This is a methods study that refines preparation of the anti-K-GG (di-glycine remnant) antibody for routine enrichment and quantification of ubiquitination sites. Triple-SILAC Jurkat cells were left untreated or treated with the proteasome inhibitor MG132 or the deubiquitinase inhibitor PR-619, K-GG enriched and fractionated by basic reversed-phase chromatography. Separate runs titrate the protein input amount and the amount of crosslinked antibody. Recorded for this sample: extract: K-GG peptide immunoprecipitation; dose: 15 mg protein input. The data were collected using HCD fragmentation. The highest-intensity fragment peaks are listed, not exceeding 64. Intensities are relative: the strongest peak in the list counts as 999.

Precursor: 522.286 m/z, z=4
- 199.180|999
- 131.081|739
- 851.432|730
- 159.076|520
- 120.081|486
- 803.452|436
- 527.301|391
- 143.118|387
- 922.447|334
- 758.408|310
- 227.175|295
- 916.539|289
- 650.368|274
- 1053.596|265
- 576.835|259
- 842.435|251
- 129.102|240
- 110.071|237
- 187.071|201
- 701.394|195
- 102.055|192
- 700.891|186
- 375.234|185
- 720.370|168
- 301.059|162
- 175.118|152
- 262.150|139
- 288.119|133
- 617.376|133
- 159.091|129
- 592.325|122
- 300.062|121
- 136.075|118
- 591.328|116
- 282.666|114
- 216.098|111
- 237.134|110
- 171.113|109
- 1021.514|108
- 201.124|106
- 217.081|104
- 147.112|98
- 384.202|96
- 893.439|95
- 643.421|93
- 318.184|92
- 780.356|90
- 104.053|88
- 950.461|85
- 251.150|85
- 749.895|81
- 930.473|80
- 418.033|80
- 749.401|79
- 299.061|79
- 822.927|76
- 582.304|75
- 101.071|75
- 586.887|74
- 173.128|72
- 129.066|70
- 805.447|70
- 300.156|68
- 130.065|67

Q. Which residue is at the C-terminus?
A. Asparagine, symbol N.

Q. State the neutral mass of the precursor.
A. It is 2085.115 Da, since (m/z − 1.00728) × 4 gives that value.

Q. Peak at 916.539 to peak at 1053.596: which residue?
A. The gap equals 137.057 and corresponds to histidine (H), which has a residue mass of 137.059.

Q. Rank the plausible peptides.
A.
1. LLSAGEDTFVHIWKLSRN [90%]

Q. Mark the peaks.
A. 617.376 is y5, 803.452 is y6, 916.539 is y7, 1053.596 is y8, 527.301 is y8²⁺, 576.835 is y9²⁺, 650.368 is y10²⁺, 700.891 is y11²⁺, 758.408 is y12²⁺, 822.927 is y13²⁺, 851.432 is y14²⁺, 930.473 is y16²⁺, 227.175 is b2, 749.401 is y12-H2O²⁺, 749.895 is y12-NH3²⁺, 842.435 is y14-H2O²⁺, 199.180 is a2, 101.071 is internal AG-CO, 129.066 is internal AG, 131.081 is internal SA-CO, 159.076 is internal SA, 173.128 is internal LS-CO, 187.071 is internal GE, 201.124 is internal LS, 216.098 is internal SAG, 217.081 is internal DT, 237.134 is internal VH, 251.150 is internal HI, 384.202 is internal FVH, 102.055 is imm(E), 110.071 is imm(H), 120.081 is imm(F), 159.091 is imm(W), 701.394 is y11²⁺ isotope